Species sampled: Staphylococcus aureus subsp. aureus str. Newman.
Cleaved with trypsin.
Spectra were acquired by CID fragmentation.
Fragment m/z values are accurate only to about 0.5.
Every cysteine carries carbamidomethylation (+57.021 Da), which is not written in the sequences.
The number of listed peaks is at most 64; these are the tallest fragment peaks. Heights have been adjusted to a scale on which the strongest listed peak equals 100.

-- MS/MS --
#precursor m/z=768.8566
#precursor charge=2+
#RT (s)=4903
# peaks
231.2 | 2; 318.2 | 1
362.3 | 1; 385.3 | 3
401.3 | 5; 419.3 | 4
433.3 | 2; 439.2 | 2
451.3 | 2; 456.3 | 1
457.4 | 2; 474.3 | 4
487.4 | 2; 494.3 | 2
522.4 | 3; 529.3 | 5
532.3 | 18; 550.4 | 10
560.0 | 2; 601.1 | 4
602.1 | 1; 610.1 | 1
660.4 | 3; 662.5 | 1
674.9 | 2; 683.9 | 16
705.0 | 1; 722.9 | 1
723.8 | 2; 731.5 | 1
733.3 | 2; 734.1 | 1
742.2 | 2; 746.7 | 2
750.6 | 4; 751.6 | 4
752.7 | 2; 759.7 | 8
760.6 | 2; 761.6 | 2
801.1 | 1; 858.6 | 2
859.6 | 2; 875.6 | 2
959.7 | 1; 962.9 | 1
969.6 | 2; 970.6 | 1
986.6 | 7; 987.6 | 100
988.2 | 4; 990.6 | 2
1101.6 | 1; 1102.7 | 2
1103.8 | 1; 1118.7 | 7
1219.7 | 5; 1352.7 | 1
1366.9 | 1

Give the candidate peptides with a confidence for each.
AVFTMPETMSQER(+10), very strong, 99%

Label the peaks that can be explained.
  529.3 y_4
  660.4 y_5
  987.6 y_8
  1118.7 y_9
  1219.7 y_10
  683.9 y_11^2+
  733.3 y_12^2+
  419.3 b_4
  550.4 b_5
  1352.7 b_12
  674.9 y_11-H2O^2+
  401.3 b_4-H2O
  532.3 b_5-H2O
  522.4 a_5
  759.7 precursor-H2O^2+

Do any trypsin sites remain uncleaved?
The peptide contains none.